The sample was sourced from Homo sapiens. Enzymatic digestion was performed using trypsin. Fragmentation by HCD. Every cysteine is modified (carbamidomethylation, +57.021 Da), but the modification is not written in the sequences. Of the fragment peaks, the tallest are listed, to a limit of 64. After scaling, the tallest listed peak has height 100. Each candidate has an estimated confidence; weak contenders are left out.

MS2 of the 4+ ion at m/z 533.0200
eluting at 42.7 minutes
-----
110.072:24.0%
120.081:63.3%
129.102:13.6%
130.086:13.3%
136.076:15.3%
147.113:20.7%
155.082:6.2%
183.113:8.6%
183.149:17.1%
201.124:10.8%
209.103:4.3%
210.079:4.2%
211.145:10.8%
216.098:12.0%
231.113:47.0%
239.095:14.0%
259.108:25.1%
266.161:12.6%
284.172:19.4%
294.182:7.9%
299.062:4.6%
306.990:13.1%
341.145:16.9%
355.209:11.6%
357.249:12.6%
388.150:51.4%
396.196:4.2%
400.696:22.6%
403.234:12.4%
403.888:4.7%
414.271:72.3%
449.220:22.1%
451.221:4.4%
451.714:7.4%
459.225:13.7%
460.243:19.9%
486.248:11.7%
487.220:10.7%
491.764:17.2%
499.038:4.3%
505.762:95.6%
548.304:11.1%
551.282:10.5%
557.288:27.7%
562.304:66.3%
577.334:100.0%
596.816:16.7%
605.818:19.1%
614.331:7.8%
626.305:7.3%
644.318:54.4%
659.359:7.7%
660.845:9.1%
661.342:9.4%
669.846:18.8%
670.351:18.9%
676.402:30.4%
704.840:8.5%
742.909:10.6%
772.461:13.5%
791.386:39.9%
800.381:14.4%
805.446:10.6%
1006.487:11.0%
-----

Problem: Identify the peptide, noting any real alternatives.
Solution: HKGHPQDPLLSQFSAMAHK, probability 0.90

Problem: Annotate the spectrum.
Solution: 110.072 (Imm-H), 120.081 (Imm-F), 129.102 (y1-18), 130.086 (y1-17), 147.113 (y1), 183.113 (LS-18 internal), 183.149 (PL-28 internal), 201.124 (LS internal), 209.103 (AH internal), 211.145 (PL internal), 216.098 (SQ internal), 266.161 (b2), 284.172 (y2), 341.145 (PQD internal), 355.209 (y3), 396.196 (y7(2+)), 400.696 (b7(2+)), 449.220 (b8(2+)), 451.221 (y8-18(2+)), 451.714 (y8-17(2+)), 460.243 (b4), 486.248 (y4), 505.762 (b9(2+)), 551.282 (y10-18(2+)), 557.288 (b5), 562.304 (b10(2+)), 596.816 (b11-18(2+)), 605.818 (b11(2+)), 626.305 (y6-18), 644.318 (y6), 660.845 (b12-18(2+)), 661.342 (b12-17(2+)), 669.846 (b12(2+)), 670.351 (b12(2+)+i), 791.386 (y7), 800.381 (b7), 1006.487 (y9)

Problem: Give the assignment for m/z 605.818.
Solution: Assignment for m/z 605.818: b11(2+), i.e. the first 11 residues (HKGHPQDPLLS), charge 2+.

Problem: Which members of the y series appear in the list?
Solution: y1, y2, y3, y4, y6, y7 and y9.

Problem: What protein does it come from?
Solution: Gem-associated protein 4 (GEMIN4, P57678), residues 170 to 188.

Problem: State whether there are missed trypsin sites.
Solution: The enzyme failed to cut after K2, giving a count of 1.